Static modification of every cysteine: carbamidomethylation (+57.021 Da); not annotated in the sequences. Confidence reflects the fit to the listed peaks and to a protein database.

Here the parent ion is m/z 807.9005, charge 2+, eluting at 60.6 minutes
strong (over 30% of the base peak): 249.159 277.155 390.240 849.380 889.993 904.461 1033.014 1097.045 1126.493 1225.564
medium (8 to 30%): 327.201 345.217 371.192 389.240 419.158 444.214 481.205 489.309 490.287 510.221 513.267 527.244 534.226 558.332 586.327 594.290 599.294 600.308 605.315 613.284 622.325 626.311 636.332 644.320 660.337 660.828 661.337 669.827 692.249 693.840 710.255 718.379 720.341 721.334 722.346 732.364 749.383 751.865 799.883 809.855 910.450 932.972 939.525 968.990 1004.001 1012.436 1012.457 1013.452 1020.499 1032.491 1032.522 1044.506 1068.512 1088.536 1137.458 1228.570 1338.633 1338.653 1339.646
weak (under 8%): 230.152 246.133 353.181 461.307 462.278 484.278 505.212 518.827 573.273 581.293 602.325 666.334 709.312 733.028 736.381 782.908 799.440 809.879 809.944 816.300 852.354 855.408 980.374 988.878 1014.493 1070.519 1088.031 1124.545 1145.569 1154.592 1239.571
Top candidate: LYLVNYEDDTLEK [50%]; else LYIVNYEDDTLEK [50%]
The I/L forms fit the peaks equally well.
Fragment ions (top candidate): 1126.49 y9; 390.24 b3; 849.38 y7; 1225.56 y10; 277.16 b2; 249.16 a2; 1013.45 y8 13C; 1012.46 y8; 720.34 y6; 1339.65 b11; 490.29 y4; 669.83 y11²⁺; 660.83 y11-H2O²⁺; 327.20 LVN internal; 605.32 y5; 586.33 b5-NH3; 749.38 b6-NH3; 489.31 b4; 389.24 y3; 613.28 y10²⁺

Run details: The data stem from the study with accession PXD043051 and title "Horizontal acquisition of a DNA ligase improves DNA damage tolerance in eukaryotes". Organism(s): Adineta vaga. Sample details: material: whole animal soluble protein extract. enzyme=trypsin. Analysis was carried out on timsTOF Pro.